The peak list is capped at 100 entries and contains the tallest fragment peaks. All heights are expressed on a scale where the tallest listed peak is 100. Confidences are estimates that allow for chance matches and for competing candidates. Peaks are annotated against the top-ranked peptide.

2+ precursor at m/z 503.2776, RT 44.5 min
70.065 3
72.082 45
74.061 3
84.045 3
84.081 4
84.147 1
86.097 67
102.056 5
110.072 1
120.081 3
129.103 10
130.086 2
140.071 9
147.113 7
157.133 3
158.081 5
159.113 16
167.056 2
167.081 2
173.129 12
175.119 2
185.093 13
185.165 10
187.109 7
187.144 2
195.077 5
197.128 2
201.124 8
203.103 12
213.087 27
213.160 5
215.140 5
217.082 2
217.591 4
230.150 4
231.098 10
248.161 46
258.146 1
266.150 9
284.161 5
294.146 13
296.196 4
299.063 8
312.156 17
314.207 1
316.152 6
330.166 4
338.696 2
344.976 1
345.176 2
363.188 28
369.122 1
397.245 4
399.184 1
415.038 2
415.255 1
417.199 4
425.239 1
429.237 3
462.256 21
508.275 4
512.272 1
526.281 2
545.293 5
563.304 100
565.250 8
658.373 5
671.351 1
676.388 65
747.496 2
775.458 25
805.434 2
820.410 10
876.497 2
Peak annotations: {"72.08": "Imm-V", "74.06": "Imm-T", "84.05": "Imm-E-H2O", "84.08": "Imm-K-NH3", "86.10": "Imm-L/I", "102.06": "a1", "129.10": "y1-H2O", "130.09": "y1-NH3", "147.11": "y1", "173.13": "internal TV-CO", "185.17": "internal VI-CO", "187.14": "internal IT-CO", "197.13": "internal IT-H2O", "201.12": "internal TV", "203.10": "a2", "213.09": "b2-H2O", "213.16": "internal VI", "215.14": "internal IT", "217.08": "internal DT", "230.15": "y2-H2O", "231.10": "b2", "248.16": "y2", "296.20": "internal TVI-H2O", "312.16": "b3-H2O", "314.21": "internal TVI", "316.15": "internal TVD", "330.17": "b3", "338.70": "y6^2+", "345.18": "y3-H2O", "363.19": "y3", "415.26": "internal TVIT", "417.20": "internal TVDT", "425.24": "b4-H2O", "429.24": "internal ITVD", "462.26": "y4", "545.29": "y5-H2O", "563.30": "y5", "658.37": "y6-H2O", "676.39": "y6", "775.46": "y7", "876.50": "y8"}
Interpretation: ETVITVDTK (confident)
Mods: none
Chemical formula: C43H76N10O17
Theoretical neutral mass: 1004.5390 Da
Error: +1.6 ppm
Explained intensity: 79%
Cleavages seen: 8 of 8
Species: Homo sapiens
Neutral mass: 1004.541 Da

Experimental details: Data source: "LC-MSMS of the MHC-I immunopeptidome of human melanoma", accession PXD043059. Sample origin: Homo sapiens. Recorded for this sample: extract: MHC class I immunoprecipitated peptides. No protease digestion was performed before the peptides were measured. Run on orbitrap.